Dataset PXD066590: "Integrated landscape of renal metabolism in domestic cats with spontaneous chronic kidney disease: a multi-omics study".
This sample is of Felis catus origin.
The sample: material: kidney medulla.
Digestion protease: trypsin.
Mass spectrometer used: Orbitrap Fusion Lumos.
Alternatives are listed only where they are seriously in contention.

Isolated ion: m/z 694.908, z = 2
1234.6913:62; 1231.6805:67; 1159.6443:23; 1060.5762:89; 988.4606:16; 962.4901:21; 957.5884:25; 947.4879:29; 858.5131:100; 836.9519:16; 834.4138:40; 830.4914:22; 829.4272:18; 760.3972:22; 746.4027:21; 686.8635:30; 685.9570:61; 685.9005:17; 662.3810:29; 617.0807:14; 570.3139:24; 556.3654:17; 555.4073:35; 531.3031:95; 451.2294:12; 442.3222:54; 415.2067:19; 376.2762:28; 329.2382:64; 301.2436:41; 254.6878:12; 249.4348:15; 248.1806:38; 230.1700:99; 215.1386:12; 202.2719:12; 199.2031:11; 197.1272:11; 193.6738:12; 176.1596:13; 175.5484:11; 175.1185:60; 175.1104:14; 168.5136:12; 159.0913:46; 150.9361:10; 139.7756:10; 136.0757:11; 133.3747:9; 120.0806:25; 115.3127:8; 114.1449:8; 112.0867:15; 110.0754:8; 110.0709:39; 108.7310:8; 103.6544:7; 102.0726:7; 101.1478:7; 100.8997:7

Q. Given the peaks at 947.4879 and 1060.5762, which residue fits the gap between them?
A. For a gap of 113.0883, the match is leucine or isoleucine (L/I), with residue mass 113.0841.

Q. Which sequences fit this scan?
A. {"(tmt)-VLISTDVWAR": "99%"}

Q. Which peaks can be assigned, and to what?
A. 175.1185 is y1, 531.3031 is y4, 834.4138 is y7, 947.4879 is y8, 1060.5762 is y9, 329.2382 is b1, 442.3222 is b2, 555.4073 is b3, 858.5131 is b6, 957.5884 is b7, 415.2067 is y3-NH3, 301.2436 is a1, 685.9005 is prec-H2O++, 112.0867 is Imm-R-NH3, 159.0913 is Imm-W, 230.1700 is tag ion

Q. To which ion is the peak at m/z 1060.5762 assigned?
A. Ion y9 is the peak at m/z 1060.5762: the last 9 residues (LISTDVWAR), charge 1+.

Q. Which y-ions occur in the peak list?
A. y1, y4, y7, y8 and y9.